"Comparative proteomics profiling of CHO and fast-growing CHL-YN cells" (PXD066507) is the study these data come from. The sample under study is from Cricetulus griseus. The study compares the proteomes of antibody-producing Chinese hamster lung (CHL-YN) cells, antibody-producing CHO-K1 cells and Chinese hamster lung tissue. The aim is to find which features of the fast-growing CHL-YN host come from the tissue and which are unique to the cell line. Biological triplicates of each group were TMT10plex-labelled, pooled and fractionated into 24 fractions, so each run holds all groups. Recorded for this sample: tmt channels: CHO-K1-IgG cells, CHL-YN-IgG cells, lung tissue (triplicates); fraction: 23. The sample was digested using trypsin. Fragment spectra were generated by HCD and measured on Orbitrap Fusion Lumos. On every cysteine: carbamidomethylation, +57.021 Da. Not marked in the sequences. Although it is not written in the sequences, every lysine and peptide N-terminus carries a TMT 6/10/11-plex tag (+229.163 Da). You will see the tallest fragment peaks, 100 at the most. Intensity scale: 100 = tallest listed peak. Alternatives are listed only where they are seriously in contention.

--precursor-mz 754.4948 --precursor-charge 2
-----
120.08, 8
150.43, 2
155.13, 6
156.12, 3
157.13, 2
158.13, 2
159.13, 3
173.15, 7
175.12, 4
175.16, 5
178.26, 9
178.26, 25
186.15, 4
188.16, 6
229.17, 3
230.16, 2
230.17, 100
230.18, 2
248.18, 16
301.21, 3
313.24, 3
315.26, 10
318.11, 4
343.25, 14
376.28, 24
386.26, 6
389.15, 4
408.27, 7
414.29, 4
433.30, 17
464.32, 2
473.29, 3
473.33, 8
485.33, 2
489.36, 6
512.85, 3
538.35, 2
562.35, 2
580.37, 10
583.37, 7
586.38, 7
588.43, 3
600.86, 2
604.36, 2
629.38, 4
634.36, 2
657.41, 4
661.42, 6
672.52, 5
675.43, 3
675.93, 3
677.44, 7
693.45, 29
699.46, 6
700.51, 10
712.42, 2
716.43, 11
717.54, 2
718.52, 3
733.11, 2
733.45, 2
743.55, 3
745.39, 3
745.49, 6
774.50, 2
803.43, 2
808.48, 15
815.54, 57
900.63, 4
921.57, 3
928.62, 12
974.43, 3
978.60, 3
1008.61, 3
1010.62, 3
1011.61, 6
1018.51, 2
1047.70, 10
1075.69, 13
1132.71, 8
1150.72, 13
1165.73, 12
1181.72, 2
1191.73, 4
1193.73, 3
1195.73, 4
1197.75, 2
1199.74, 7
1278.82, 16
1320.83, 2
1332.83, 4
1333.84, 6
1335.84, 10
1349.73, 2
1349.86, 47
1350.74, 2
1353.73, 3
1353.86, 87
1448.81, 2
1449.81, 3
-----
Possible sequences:
- LKDLFGK - 99%
Modifications: only the fixed ones | Elemental formula: C63[13C]12H125N12[15N]3O16 | Precursor mass error: +0.5 ppm | Intensity explained: 45% | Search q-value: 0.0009 | Measured neutral mass: 1506.975 Da | Residues whose order the peaks leave open: none
Peak assignments: 376.28 y1 +K, 433.30 y2 +G, 580.37 y3 +F, 693.45 y4 +L, 808.48 y5 +D, 1165.73 y6 +K, 583.37 y6++, 343.25 b1 +L, 700.51 b2 +K, 815.54 b3 +D, 928.62 b4 +L, 1075.69 b5 +F, 538.35 b5++, 1132.71 b6 +G, 562.35 y3-H2O, 315.26 a1, 672.52 a2, 900.63 a4, 1047.70 a5, 745.49 parent-H2O++, 586.38 int. KDL, 733.45 int. KDLF, 120.08 imm(F), 230.17 tag ion